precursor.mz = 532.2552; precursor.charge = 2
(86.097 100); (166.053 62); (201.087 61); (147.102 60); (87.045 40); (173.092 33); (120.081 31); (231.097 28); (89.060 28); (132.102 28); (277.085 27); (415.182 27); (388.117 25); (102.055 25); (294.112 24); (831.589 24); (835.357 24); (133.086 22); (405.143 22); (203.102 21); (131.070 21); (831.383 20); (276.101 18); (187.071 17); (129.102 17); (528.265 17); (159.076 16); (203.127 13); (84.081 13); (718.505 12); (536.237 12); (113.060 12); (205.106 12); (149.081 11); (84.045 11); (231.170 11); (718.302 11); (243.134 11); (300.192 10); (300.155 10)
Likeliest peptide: AEVDIIEQM[+15.9949]
Match confidence: very high
PTMs: oxidation on M9
Monoisotopic mass: 1062.4903 Da
Precursor mass error: +5.2 ppm
Intensity explained: 45%
Backbone bonds with an ion: 6 of 8
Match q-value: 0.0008
Protein match: ELL-associated factor 1 (EAF1, Q96JC9)
Taxon: Homo sapiens
Neutral mass: 1062.496 Da
Order not shown by the fragments: A1-E2, I6-E7
Annotated peaks: 166.053 y(1); 294.112 y(2); 536.237 y(4); 201.087 b(2); 300.155 b(3); 415.182 b(4); 528.265 b(5); 276.101 y(2)-H2O; 277.085 y(2)-NH3; 405.143 y(3)-H2O; 173.092 a(2); 84.045 imm E-H2O; 86.097 imm L/I; 102.055 imm E

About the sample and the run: This sample is of Homo sapiens origin. Which protease was used? None; the peptides were measured undigested. The instrument in this experiment was Q Exactive; ions were fragmented by HCD.